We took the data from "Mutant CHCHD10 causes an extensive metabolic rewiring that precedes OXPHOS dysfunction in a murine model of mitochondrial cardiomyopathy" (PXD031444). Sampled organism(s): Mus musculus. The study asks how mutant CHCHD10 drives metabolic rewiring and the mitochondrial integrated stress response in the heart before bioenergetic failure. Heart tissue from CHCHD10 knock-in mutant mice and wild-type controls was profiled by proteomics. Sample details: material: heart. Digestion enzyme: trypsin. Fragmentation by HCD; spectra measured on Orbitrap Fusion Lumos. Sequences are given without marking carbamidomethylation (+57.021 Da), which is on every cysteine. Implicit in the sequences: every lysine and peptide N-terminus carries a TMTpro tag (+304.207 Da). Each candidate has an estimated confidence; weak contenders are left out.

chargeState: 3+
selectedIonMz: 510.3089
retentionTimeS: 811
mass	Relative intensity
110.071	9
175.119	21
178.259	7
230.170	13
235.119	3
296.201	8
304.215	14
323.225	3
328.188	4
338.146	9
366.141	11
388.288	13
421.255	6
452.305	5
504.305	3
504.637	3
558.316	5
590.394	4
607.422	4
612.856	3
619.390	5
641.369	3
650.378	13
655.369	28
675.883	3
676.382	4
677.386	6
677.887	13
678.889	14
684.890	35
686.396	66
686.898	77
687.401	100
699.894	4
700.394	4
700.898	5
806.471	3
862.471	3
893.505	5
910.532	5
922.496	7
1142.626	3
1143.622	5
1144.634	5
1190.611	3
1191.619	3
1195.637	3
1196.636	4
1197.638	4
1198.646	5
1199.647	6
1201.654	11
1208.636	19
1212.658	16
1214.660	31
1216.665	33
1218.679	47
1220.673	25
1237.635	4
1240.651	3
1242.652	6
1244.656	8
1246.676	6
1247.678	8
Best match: unidentified
Precursor neutral mass: 1527.905 Da